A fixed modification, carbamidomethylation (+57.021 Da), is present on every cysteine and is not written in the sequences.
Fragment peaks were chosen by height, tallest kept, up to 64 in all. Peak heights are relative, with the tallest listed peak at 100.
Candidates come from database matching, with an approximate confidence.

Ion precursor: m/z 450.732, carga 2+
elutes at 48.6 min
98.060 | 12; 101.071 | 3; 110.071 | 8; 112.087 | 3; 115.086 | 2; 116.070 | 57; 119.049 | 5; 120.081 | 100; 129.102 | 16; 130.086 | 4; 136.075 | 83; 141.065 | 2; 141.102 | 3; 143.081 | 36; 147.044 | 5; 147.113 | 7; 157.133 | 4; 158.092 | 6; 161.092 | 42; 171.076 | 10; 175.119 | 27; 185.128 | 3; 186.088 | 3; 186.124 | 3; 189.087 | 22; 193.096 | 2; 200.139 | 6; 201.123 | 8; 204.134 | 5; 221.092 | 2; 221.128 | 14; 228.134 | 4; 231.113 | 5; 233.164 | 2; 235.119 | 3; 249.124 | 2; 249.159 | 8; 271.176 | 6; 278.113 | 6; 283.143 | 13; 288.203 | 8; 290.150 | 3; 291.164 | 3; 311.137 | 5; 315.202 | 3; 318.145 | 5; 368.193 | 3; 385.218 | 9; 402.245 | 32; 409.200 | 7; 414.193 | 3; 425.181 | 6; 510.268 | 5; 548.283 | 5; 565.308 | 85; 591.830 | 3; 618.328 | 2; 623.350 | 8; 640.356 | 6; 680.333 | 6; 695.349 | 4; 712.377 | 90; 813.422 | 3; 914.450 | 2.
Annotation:
mz,ion
175.119,y1
288.203,y2
402.245,y3
565.308,y4
712.377,y5
813.422,y6
189.087,b2
158.092,y1-NH3
271.176,y2-NH3
385.218,y3-NH3
548.283,y4-NH3
695.349,y5-NH3
171.076,b2-H2O
318.145,b3-H2O
161.092,a2
200.139,int NL-CO
221.128,int TF-CO
228.134,int NL
231.113,int TF-H2O
249.124,int TF
278.113,int YN
283.143,int FY-CO
311.137,int FY
425.181,int FYN
112.087,R-NH3 immonium
120.081,F immonium
136.075,Y immonium
Best candidate: STFYNLR, firm, 99%
Modifications: none | Chemical formula: C41H61N11O12 | Calculated monoisotopic mass: 899.4501 Da | Cleavages seen: 6 of 6 | Taxon: Cupriavidus metallidurans

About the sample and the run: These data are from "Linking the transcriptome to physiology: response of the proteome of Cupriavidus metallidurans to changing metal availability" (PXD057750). Organism(s): Cupriavidus metallidurans CH34. Recorded for this sample: medium: Tris-buffered mineral salt medium with sodium gluconate. The peptides come from proteins digested with trypsin. Spectra were recorded on Orbitrap Exploris 480 using HCD fragmentation.